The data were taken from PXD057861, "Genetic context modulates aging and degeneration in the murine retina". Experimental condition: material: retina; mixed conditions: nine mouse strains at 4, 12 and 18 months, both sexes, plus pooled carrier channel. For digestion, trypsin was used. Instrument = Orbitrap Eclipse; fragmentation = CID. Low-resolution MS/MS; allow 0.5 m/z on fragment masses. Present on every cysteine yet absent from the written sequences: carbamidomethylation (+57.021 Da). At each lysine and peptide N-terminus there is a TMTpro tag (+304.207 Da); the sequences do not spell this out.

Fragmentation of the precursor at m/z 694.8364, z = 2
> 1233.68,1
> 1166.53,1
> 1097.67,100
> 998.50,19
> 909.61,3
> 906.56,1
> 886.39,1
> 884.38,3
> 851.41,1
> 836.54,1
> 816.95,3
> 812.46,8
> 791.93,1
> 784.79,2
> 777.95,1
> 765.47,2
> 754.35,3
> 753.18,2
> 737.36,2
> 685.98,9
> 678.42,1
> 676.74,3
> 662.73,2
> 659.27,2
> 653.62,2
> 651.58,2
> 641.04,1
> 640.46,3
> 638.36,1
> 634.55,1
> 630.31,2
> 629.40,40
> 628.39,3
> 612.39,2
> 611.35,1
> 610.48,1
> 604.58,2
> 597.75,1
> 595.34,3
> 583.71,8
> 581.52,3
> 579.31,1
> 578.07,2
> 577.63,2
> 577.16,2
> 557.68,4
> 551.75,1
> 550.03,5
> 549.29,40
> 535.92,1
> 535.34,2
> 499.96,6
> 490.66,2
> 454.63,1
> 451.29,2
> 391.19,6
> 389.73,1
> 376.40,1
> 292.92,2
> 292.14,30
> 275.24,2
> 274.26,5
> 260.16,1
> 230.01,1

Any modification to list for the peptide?
No modification to report.

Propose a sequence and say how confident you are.
AEFCWVCL
Probability: 99%

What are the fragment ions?
292.14,y2
391.19,y3
577.16,y4
737.36,y5
884.38,y6
812.46,b4
998.50,b5
1097.67,b6
274.26,y2-H2O
685.98,precursor-H2O++

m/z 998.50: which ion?
The peak at m/z 998.50 comes from b5, that is, the first 5 residues (AEFCW), charge 1+.

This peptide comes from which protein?
E3 ubiquitin-protein ligase ARIH1 (Arih1, Q9Z1K5), residues 367 to 374.

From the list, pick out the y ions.
y2, y3, y4, y5 and y6.

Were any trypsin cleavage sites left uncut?
None.